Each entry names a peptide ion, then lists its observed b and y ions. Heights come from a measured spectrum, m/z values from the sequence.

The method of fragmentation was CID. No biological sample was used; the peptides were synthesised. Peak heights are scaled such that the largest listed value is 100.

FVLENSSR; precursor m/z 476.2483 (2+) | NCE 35
175.12 1 y1
232.12 1 y4(2+)
247.14 30 b2
262.15 2 y2
349.18 3 y3
353.18 11 y6(2+)
360.23 6 b3
402.71 1 y7(2+)
463.23 11 y4
489.27 3 b4
592.27 20 y5
603.31 1 b5
690.35 1 b6
705.35 100 y6
777.38 1 b7
804.42 2 y7

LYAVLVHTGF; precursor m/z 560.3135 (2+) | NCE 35
166.09 5 y1
223.11 2 y2
277.15 41 b2
324.16 8 y3
348.19 27 b3
422.24 3 y8(2+)
447.26 27 b4
449.26 1 b8(2+)
461.21 48 y4
477.77 23 b9(2+)
503.77 6 y9(2+)
560.28 1 y5
560.34 1 b5
659.41 28 b6
673.37 51 y6
772.44 31 y7
796.47 13 b7
843.47 100 y8
897.52 4 b8
954.54 18 b9
1006.54 3 y9

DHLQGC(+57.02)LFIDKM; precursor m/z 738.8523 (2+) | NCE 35
253.09 46 b2
278.15 19 y2
356.15 1 b6(2+)
366.18 42 b3
393.18 28 y3
463.73 1 y7(2+)
486.22 4 b8(2+)
492.24 3 y8(2+)
494.24 26 b4
506.26 25 y4
542.77 2 b9(2+)
551.26 8 b5
556.27 1 y9(2+)
600.28 2 b10(2+)
612.81 2 y10(2+)
653.33 25 y5
664.33 21 b11(2+)
681.34 58 y11(2+)
711.29 19 b6
766.42 9 y6
824.37 33 b7
926.45 13 y7
971.44 67 b8
983.47 81 y8
1084.52 100 b9
1111.53 54 y9
1199.55 65 b10
1224.61 71 y10
1327.65 3 b11

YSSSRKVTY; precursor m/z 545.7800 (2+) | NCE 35
182.08 12 y1
251.10 11 b2
283.13 41 y2
291.14 1 b5(2+)
338.13 1 b3
355.19 1 b6(2+)
377.22 1 y6(2+)
382.20 4 y3
404.72 25 b7(2+)
420.73 29 y7(2+)
425.17 1 b4
455.24 78 b8(2+)
464.25 100 y8(2+)
510.29 7 y4
581.27 6 b5
666.39 4 y5
709.36 19 b6
753.43 15 y6
808.43 58 b7
840.46 27 y7
909.48 4 b8
927.49 12 y8

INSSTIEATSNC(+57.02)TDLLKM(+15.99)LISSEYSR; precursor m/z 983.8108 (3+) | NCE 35
315.17 5 b3
321.15 1 y5(2+)
364.66 1 y6(2+)
402.20 2 b4
421.21 1 y7(2+)
425.21 3 y3
477.75 2 y8(2+)
503.25 5 b5
551.27 2 y9(2+)
554.26 4 y4
615.31 10 y10(2+)
616.33 8 b6
641.29 8 y5
671.86 4 y11(2+)
728.32 30 y6
728.40 30 y12(2+)
745.37 5 b7
816.41 11 b8
836.43 5 y14(2+)
841.41 16 y7
916.45 15 y15(2+)
924.95 11 b17(2+)
954.49 14 y8
973.47 22 y16(2+)
998.47 3 b18(2+)
1004.49 4 b10
1016.99 59 y17(2+)
1055.01 4 b19(2+)
1067.51 74 y18(2+)
1101.52 7 y9
1103.03 100 y19(2+)
1111.56 15 b20(2+)
1118.53 5 b11
1155.07 4 b21(2+)
1198.59 2 b22(2+)
1229.62 9 y10
1274.62 46 y22(2+)
1278.56 3 b12
1342.70 4 y11
1344.64 13 b24(2+)
1379.61 2 b13
1388.16 3 b25(2+)
1455.79 2 y12
1494.64 5 b14
1570.81 1 y13
1607.72 1 b15
1671.86 1 y14
1720.81 2 b16
1831.89 1 y15

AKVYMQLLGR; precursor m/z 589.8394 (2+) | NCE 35
175.12 2 y1
200.14 20 b2
232.14 10 y2
297.16 1 b5(2+)
299.21 17 b3
345.22 10 y3
359.21 1 y6(2+)
361.19 1 b6(2+)
440.74 1 y7(2+)
458.31 12 y4
462.27 11 b4
474.27 1 b8(2+)
490.27 2 y8(2+)
554.32 18 y9(2+)
586.37 1 y5
593.31 1 b5
717.41 39 y6
721.37 4 b6
834.45 7 b7
880.47 100 y7
947.54 13 b8
979.54 94 y8
1004.56 3 b9
1107.63 1 y9

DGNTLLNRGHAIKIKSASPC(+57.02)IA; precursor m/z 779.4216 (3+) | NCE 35
287.10 2 b3
363.17 3 y3
388.15 5 b4
417.21 1 y8(2+)
460.22 18 y4
471.24 2 b9(2+)
501.23 3 b5
539.77 18 b10(2+)
547.25 10 y5
575.29 47 b11(2+)
594.34 18 y11(2+)
614.31 8 b6
618.29 11 y6
629.86 9 y12(2+)
631.83 19 b12(2+)
695.88 29 b13(2+)
698.39 11 y13(2+)
705.32 15 y7
726.90 12 y14(2+)
728.36 12 b7
752.42 39 b14(2+)
804.95 2 y15(2+)
816.47 23 b15(2+)
833.42 11 y8
859.99 8 b16(2+)
861.98 11 y16(2+)
884.46 8 b8
895.51 41 b17(2+)
918.52 26 y17(2+)
939.02 100 b18(2+)
941.48 8 b9
946.50 21 y9
975.06 11 y18(2+)
987.55 11 b19(2+)
1025.58 7 y19(2+)
1067.56 45 b20(2+)
1074.60 16 y10
1078.54 12 b10
1082.60 5 y20(2+)
1149.58 6 b11
1187.68 5 y11
1258.72 3 y12
1262.66 9 b12
1390.76 1 b13
1395.78 1 y13
1503.84 1 b14